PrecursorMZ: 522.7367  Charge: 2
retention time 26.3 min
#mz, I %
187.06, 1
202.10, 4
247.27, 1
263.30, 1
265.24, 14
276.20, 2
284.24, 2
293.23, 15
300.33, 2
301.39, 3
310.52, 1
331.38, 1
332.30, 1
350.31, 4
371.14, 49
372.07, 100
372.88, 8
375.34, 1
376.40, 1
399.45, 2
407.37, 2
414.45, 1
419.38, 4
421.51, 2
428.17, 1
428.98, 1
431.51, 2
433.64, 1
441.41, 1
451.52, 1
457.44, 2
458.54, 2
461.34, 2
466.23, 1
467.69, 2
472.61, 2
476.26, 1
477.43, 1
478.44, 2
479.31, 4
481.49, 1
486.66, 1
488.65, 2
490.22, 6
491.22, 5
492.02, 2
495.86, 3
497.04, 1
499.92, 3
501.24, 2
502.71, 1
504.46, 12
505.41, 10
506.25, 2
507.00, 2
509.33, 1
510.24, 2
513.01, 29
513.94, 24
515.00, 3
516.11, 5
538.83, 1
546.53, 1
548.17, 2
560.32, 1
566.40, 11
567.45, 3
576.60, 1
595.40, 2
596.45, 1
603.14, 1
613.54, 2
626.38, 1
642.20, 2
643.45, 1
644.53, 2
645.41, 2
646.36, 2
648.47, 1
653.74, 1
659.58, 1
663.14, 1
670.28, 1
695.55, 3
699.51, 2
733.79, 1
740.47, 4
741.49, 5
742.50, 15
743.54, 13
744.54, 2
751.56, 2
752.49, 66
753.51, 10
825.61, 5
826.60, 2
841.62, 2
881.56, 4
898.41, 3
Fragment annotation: 419.38 is y4, 566.40 is y5, 695.55 is y6, 752.49 is y7, 881.56 is y8, 293.23 is b2, 350.31 is b3, 479.31 is b4, 898.41 is b8, 265.24 is a2, 567.45 is y5 iso1, 753.51 is y7 iso1
Plausible peptides:
1) YEGEFSQGK | 99%
Formula: C46H65N11O17
Calculated monoisotopic mass: 1043.4560 Da
Intensity explained: 26%
Backbone bonds with an ion: 6 of 8
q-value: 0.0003
Measured neutral mass: 1043.459 Da

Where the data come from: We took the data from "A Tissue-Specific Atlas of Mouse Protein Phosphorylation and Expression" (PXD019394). The sample was prepared from Mus musculus. Conditions of this sample: run type: fraction series; material: brain; extract: whole proteome, in-gel tryptic digest; fraction: 12. The peptides come from proteins digested with trypsin. The instrument in this experiment was LTQ Orbitrap; ions were fragmented by CID. Fragments were measured at unit resolution, so match them within 0.5 m/z.